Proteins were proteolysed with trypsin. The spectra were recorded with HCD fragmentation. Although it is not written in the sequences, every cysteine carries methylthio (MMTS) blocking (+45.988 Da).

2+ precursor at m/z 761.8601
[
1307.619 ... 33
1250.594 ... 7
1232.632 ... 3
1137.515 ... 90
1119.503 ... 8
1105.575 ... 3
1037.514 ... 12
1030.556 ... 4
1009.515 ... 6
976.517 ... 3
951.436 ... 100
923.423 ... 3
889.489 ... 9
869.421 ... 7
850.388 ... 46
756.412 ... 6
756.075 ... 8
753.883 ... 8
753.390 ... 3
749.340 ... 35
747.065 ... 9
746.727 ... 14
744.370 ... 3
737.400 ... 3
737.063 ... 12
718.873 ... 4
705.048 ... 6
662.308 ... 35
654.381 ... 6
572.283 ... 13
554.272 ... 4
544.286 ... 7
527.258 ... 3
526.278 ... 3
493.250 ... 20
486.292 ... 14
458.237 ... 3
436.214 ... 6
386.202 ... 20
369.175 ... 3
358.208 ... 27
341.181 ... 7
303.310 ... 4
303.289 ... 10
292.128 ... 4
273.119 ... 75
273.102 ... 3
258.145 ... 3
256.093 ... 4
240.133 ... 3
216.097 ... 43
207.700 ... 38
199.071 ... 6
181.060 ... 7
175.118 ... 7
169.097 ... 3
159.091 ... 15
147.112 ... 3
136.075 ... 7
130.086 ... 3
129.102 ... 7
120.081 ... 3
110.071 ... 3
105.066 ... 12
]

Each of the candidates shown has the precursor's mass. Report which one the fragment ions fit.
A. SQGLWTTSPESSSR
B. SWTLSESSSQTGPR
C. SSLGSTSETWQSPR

Chosen: A (SQGLWTTSPESSSR). Per candidate, the matched b and y ions number 13 for A, 1 for B and 3 for C.

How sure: firm
Peak identities:
175.118	y1
436.214	y4
662.308	y6
749.340	y7
850.388	y8
951.436	y9
1137.515	y10
1250.594	y11
1307.619	y12
216.097	b2
273.119	b3
386.202	b4
572.283	b5
1119.503	y10-H2O
199.071	b2-NH3
256.093	b3-NH3
369.175	b4-NH3
554.272	b5-H2O
358.208	a4
544.286	a5
458.237	internal GLWT
159.091	immonium W